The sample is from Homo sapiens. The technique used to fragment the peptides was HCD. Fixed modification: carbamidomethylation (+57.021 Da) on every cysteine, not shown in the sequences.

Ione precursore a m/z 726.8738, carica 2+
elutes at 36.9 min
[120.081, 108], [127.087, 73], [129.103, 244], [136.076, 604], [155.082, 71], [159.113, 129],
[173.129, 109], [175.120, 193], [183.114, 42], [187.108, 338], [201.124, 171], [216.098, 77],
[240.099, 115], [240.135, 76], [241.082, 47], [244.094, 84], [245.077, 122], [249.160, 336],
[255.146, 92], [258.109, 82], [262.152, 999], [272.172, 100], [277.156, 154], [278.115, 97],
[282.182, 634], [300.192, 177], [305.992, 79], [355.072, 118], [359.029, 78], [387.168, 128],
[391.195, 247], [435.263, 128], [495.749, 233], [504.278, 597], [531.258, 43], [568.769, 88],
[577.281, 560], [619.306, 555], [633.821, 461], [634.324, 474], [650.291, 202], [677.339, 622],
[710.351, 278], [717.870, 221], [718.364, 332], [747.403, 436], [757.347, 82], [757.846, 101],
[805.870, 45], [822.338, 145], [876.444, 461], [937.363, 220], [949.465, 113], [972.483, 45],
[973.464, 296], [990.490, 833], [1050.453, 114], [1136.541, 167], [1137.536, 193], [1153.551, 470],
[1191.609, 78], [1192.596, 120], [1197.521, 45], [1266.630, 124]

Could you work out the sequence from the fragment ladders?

Charge 2+ and m/z 726.8738 put the neutral mass of the precursor at 1451.733 Da.

Stepping through the y ions from the C-terminus, beginning from water plus a proton (19.018):
y1 175.120: +156.102 = R
y2 262.152: +87.032 = S
y3 391.195: +129.043 = E
y4 504.278: +113.083 = L/I
y5 619.306: +115.028 = D
y6 747.403: +128.097 = K
y7 876.444: +129.041 = E
y8 990.490: +114.046 = N
y9 1153.551: +163.061 = Y
y10 1266.630: +113.079 = L/I
Last y ion to whole peptide (MH+): 186.11 = a gap (could be S + V, in either order)

b series, read from the N-terminus, starting from a proton (1.007):
b2 187.108: +186.101 = a gap (could be S + V, in either order)
b3 300.192: +113.084 = L/I
b 949.465: +649.273 = a gap that this step does not resolve

What the steps support is {186.101}LYNEKDLESR; they leave the rest open. L is written for L/I.

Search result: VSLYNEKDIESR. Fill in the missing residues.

186.101: VS, 186.100 by calculation
Its calculated mass is 1451.726 Da, and the precursor gives 1451.733.

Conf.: confident
Fragment assignments: 136.08: imm(Y), 159.11: a2, 173.13: internal SL-CO, 175.12: y1, 183.11: internal SL-H2O, 187.11: b2, 201.12: internal SL, 216.10: internal NE-CO, 244.09: internal NE, 249.16: internal LY-CO, 262.15: y2, 277.16: internal LY, 278.12: internal YN, 282.18: b3-H2O, 300.19: b3, 391.20: y3, 495.75: y8 2+, 504.28: y4, 568.77: y9-NH3 2+, 577.28: y9 2+, 619.31: y5, 633.82: y10 2+, 634.32: y10 2+ M+1, 677.34: y11 2+, 717.87: precursor-H2O 2+, 718.36: precursor-NH3 2+, 747.40: y6, 876.44: y7, 949.47: b8, 972.48: y8-H2O, 973.46: y8-NH3, 990.49: y8, 1153.55: y9, 1266.63: y10